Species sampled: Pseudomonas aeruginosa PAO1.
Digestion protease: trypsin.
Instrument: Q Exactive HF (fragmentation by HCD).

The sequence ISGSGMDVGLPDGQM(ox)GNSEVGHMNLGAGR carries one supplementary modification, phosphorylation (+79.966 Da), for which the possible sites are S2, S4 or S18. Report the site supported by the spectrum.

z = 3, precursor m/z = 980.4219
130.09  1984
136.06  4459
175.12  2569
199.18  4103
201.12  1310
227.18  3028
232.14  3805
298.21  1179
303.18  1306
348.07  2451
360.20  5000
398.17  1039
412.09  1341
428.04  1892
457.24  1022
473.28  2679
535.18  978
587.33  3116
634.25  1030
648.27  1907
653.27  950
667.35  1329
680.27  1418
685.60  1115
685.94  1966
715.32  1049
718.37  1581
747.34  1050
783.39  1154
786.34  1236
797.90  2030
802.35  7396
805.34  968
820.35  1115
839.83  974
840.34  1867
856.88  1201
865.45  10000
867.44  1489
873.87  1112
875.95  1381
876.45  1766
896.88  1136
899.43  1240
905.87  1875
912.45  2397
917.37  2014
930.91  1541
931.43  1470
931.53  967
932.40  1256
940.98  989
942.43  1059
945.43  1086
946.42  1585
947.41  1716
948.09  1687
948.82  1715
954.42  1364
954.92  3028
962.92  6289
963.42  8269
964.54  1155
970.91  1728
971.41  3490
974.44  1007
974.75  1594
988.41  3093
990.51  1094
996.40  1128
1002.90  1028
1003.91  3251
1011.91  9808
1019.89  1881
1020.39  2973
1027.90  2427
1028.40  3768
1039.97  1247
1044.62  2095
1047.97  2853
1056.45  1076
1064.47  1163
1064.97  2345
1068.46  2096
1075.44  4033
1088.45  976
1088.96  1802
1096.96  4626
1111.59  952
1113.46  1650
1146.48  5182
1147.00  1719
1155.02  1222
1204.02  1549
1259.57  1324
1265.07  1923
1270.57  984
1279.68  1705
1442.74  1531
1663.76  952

Assigned site S18: ISGSGMDVGLPDGQM(ox)GNS(ph)EVGHMNLGAGR. Evidence: y19(2+) at 1011.91, y21(2+) at 1096.96 and y22(2+) at 1146.48. Fits S18. Does not fit S4. Looking at y19(2+) at 1011.91, y21(2+) at 1096.96 and y22(2+) at 1146.48, the match is with S18, not with S2.

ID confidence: confident
Annotation: {"175.12": "y1", "201.12": "b2", "232.14": "y2", "303.18": "y3", "360.20": "y4", "398.17": "internal-PDGQ", "473.28": "y5", "587.33": "y6", "648.27": "b7", "718.37": "y7", "747.34": "b8", "786.34": "b9-H2O", "856.88": "y17-H3PO4(2+)", "873.87": "y17-CH4SO(2+)", "896.88": "y17-H2O(2+)", "899.43": "b10-H2O", "905.87": "y17(2+)", "912.45": "y9", "962.92": "y19-H3PO4(2+)", "963.42": "y19-H3PO4(2+) 13C", "974.75": "prec-NH3(3+)", "1002.90": "y19-H2O(2+)", "1011.91": "y19(2+)", "1047.97": "y21-H3PO4(2+)", "1064.97": "y21-CH4SO(2+)", "1068.46": "y20(2+)", "1088.45": "y21-NH3(2+)", "1088.96": "y21-NH3(2+) 13C", "1096.96": "y21(2+)", "1146.48": "y22(2+)", "1155.02": "y23-H3PO4(2+)", "1204.02": "y23(2+)"}